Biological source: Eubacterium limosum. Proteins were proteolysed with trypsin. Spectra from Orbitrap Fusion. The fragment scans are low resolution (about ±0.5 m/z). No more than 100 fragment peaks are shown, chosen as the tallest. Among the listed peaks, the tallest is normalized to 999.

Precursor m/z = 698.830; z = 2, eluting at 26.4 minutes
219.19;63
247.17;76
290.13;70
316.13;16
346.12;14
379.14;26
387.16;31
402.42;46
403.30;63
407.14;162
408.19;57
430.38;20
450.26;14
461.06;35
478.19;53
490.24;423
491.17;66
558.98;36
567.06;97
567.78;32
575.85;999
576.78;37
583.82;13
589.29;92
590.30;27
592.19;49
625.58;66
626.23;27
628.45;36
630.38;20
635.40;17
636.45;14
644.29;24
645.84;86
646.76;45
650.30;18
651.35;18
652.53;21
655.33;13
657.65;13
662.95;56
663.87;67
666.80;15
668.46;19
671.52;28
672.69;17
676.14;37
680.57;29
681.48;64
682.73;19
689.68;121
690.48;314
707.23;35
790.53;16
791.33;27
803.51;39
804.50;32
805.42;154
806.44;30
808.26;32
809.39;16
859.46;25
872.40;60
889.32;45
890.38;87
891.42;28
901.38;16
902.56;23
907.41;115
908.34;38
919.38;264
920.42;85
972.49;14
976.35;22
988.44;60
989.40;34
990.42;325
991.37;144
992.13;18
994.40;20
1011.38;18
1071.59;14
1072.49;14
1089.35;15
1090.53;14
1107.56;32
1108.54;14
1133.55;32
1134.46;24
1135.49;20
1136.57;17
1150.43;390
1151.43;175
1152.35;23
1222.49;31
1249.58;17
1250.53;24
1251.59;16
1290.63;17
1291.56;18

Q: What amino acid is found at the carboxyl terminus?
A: Arginine, i.e. R.

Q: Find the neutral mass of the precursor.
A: It comes to 1395.645 Da, via (m/z − 1.00728) × 2.

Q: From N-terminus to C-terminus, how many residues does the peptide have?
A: Number of residues: 12.

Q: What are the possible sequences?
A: FVC(+57.02)ANDTVSLDR
Estimated probability: 99%

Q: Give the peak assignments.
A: 575.85 (y_10^2+), 490.24 (y_4), 1150.43 (y_10), 990.42 (y_9), 919.38 (y_8), 1151.43 (y_10 isotope), 407.14 (b_3), 805.42 (y_7), 991.37 (y_9 isotope), 689.68 (prec-H2O^2+), 907.41 (b_8), 589.29 (y_5), 890.38 (b_8-NH3), 920.42 (y_8 isotope), 247.17 (b_2), 290.13 (y_2), 491.17 (y_4 isotope), 219.19 (a_2), 408.19 (b_3 isotope), 478.19 (b_4), 592.19 (b_5), 889.32 (b_8-H2O), 908.34 (b_8 isotope), 707.23 (b_6), 808.26 (b_7), 1107.56 (b_10), 1133.55 (y_10-NH3), 1222.49 (b_11), 806.44 (y_7 isotope), 891.42 (b_8-NH3 isotope), 590.30 (y_5 isotope), 791.33 (b_7-NH3), 379.14 (a_3), 1134.46 (y_10-NH3 isotope), 976.35 (b_9-H2O), 994.40 (b_9), 809.39 (b_7 isotope), 1108.54 (b_10 isotope)

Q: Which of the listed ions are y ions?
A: y2, y4, y5, y7, y8, y9 and y10.

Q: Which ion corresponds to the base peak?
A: The annotation at m/z 575.85 is y_10^2+, which stands for the last 10 residues (CANDTVSLDR), charge 2+.

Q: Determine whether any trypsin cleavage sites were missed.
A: No.

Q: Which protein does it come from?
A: AraC family transcriptional regulator (B2M23_11905, A0AAC9W3L9), residues 12 to 23.